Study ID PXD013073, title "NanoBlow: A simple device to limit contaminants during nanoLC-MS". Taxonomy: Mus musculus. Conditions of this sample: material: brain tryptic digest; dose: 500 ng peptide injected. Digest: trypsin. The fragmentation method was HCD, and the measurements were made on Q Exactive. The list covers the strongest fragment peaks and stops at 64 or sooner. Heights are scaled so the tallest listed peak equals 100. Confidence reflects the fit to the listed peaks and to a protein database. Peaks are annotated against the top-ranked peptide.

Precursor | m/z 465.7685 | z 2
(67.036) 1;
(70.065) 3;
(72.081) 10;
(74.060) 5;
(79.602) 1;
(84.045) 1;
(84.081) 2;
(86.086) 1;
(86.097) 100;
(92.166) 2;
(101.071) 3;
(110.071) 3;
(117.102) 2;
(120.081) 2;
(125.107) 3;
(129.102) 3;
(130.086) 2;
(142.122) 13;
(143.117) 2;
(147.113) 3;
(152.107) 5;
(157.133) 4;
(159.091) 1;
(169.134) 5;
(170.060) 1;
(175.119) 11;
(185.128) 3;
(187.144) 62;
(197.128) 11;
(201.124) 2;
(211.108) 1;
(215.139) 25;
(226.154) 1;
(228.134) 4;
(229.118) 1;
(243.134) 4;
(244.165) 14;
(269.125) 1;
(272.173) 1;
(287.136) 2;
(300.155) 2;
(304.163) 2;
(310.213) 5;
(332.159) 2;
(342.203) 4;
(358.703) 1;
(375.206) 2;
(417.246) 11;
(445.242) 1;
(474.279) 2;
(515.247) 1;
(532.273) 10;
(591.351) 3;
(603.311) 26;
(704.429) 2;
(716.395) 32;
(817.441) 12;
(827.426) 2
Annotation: {"175.119": "y1 +R", "304.163": "y2 +E", "417.246": "y3 +I", "532.273": "y4 +D", "603.311": "y5 +A", "716.395": "y6 +L", "358.703": "y6^2", "817.441": "y7 +T", "215.139": "b2 +LT", "287.136": "y2-NH3", "515.247": "y4-NH3", "197.128": "b2-H2O", "310.213": "b3-H2O", "187.144": "a2", "157.133": "internal LA-CO", "185.128": "internal LA", "201.124": "internal DI-CO", "229.118": "internal DI", "243.134": "internal IE", "300.155": "internal LAD", "74.060": "Imm-T", "84.045": "Imm-E-H2O", "86.097": "Imm-L/I"}
Rank 1: LTLADIER, probability 90%
Modifications: none
Calculated monoisotopic mass: 929.5182 Da
Precursor error: +4.6 ppm
Cleavages seen: 7 of 7
Precursor neutral mass: 929.522 Da